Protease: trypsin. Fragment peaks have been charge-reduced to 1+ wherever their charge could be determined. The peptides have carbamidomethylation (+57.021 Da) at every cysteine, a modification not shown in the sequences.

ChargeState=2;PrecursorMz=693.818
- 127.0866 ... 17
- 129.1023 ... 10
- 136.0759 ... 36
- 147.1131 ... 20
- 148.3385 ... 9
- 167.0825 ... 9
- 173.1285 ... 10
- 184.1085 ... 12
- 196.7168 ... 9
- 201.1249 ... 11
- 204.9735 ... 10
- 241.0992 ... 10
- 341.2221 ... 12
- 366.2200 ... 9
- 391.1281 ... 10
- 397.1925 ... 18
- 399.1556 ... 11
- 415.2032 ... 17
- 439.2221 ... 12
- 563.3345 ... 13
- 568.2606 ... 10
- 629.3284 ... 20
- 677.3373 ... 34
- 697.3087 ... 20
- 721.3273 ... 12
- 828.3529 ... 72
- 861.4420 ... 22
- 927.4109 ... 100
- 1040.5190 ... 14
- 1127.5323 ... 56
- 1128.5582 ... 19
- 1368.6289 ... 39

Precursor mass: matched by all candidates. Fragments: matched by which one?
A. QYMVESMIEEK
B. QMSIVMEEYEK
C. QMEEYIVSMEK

Candidate B. Matches (b and y ions) = 1 for A, 7 for B and 2 for C.

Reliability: secure, 99%
Peak assignments:
927.4109 → y7
828.3529 → y6
1127.5323 → y9
136.0759 → imm. Y
697.3087 → y5
147.1131 → y1
439.2221 → y3
201.1249 → SI internal
129.1023 → y1-H2O
568.2606 → y4
173.1285 → SI-CO internal